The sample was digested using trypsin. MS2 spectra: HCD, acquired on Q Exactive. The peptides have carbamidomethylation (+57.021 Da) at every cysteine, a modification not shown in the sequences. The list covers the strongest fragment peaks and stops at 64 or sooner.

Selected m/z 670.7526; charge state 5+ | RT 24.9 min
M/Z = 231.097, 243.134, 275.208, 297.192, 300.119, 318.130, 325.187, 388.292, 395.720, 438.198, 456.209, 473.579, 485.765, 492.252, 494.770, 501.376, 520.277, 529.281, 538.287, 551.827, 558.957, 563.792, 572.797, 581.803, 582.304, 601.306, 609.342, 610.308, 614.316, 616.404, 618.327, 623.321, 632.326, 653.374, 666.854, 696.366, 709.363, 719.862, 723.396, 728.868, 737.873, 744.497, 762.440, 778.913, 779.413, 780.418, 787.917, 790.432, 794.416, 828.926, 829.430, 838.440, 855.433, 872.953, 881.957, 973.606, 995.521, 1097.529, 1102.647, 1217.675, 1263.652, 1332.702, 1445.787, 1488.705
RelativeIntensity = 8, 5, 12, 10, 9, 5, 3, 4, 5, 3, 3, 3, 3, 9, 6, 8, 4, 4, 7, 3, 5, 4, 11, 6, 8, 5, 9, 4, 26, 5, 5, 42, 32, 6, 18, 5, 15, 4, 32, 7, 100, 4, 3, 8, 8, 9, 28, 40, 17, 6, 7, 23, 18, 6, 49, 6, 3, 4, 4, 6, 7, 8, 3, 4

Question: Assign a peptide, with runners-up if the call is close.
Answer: ATGGRPIHPTSSTPGGISTELDDETQKDLLKK
Certainty: 99%

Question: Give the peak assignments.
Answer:
275.208  y2 +KK
388.292  y3 +L
501.376  y4 +L
616.404  y5 +D
744.497  y6 +K
973.606  y8 +TQ
1102.647  y9 +E
551.827  y9²⁺
1217.675  y10 +D
609.342  y10²⁺
1332.702  y11 +D
666.854  y11²⁺
1445.787  y12 +L
723.396  y12²⁺
787.917  y13²⁺ +E
838.440  y14²⁺ +T
881.957  y15²⁺ +S
995.521  y18²⁺ +GGI
696.366  y19³⁺ +P
653.374  b7
790.432  b8 +H
395.720  b8²⁺
494.770  b10²⁺ +PT
538.287  b11²⁺ +S
581.803  b12²⁺ +S
1263.652  b13 +T
632.326  b13²⁺
709.363  b15²⁺ +PG
737.873  b16²⁺ +G
492.252  b16³⁺
794.416  b17²⁺ +I
558.957  b18³⁺ +S
778.913  y13-H2O²⁺
872.953  y15-H2O²⁺
485.765  b10-H2O²⁺
529.281  b11-H2O²⁺
572.797  b12-H2O²⁺
623.321  b13-H2O²⁺
728.868  b16-H2O²⁺
828.926  b18-H2O²⁺
762.440  a8
231.097  int. TE
243.134  int. EL
300.119  int. STE-H2O
318.130  int. STE
325.187  int. PGGI
582.304  b12²⁺+i
779.413  y13-H2O²⁺+i
829.430  b18-H2O²⁺+i

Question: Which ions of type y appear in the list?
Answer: y2, y3, y4, y5, y6, y8, y9, y10, y11, y12, y13, y14, y15, y18 and y19.

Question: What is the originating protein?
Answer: F420-non-reducing hydrogenase subunit A (mvhA, Q50783, Methanothermobacter thermautotrophicus), residues 157 to 188.

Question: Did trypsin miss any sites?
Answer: Uncut after K27 and K31; total 2.

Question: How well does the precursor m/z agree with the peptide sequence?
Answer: The theoretical m/z is 670.7505, which gives an error of +3.1 ppm.